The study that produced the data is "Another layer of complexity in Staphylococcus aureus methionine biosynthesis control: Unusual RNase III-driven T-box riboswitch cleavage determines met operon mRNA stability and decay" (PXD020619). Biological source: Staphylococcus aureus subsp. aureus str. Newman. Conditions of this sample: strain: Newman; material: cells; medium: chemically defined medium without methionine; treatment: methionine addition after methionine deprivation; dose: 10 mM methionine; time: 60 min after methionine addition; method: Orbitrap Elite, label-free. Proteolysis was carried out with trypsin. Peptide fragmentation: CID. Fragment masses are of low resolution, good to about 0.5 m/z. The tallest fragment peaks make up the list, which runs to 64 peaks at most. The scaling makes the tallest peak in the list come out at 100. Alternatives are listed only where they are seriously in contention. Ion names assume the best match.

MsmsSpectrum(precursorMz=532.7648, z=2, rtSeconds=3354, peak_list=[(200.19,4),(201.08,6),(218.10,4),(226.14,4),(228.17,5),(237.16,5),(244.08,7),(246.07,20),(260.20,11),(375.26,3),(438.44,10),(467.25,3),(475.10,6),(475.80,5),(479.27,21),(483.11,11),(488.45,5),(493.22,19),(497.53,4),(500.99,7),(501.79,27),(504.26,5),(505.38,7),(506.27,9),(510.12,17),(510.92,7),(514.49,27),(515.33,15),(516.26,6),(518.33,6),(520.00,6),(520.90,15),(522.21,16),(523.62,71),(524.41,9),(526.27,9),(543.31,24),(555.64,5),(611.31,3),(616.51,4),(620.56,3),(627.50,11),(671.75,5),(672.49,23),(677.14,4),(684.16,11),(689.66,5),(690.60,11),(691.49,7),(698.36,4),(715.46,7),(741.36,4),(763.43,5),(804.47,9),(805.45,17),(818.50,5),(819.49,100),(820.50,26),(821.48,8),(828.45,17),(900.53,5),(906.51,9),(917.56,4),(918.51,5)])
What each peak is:
a2: 218.10
b2-H2O: 228.17
b2: 246.07
y2: 260.20
b4-H2O: 504.26
b4: 522.21
precursor-H2O++: 523.62
y5-NH3: 526.27
y5: 543.31
y6: 672.49
b7: 805.45
y7: 819.49
y7 M+1: 820.50
b8-H2O: 900.53
y8: 906.51
b8: 918.51
Likeliest peptide: [+57.0215]-TSFEPADLK
P(correct): 75%
Competing matches: none of these 25%